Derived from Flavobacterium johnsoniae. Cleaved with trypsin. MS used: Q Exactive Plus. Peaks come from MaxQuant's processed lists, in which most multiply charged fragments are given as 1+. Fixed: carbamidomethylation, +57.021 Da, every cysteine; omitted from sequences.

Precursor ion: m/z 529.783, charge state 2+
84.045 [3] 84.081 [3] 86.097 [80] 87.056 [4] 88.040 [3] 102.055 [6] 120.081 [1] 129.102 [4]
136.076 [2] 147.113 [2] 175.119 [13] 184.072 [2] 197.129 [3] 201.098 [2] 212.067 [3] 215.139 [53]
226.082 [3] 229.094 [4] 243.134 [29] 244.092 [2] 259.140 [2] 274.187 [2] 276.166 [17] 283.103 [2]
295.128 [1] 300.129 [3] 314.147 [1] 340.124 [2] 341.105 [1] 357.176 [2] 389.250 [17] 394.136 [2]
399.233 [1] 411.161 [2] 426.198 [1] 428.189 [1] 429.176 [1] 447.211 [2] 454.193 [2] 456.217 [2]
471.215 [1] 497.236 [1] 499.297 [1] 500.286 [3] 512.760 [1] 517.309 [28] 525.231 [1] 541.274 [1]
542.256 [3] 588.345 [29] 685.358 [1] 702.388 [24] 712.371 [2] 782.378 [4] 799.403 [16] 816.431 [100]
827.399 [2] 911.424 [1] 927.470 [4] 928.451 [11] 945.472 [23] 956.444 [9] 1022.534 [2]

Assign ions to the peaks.
y1 at 175.12 | y2 at 276.17 | y3 at 389.25 | y4 at 517.31 | y5 at 588.35 | y6 at 702.39 | y7 at 816.43 | y8 at 945.47 | b2 at 243.13 | b3 at 357.18 | b4 at 471.22 | b5 at 542.26 | y2-NH3 at 259.14 | y4-H2O at 499.30 | y4-NH3 at 500.29 | y6-NH3 at 685.36 | y7-NH3 at 799.40 | y8-H2O at 927.47 | y8-NH3 at 928.45 | b4-NH3 at 454.19 | b5-NH3 at 525.23 | a2 at 215.14 | internal NN-CO at 201.10 | internal EN-H2O at 226.08 | internal NN at 229.09 | internal EN at 244.09 | internal NNA at 300.13 | internal NAQ at 314.15 | internal NNAQ at 428.19 | imm E-H2O at 84.05 | imm L/I at 86.10 | imm N at 87.06 | imm E at 102.06

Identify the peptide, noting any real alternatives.
LENNAQITR
Estimated probability: 99%

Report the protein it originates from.
RemA (remA, A5FLS4), residues 1423 to 1431.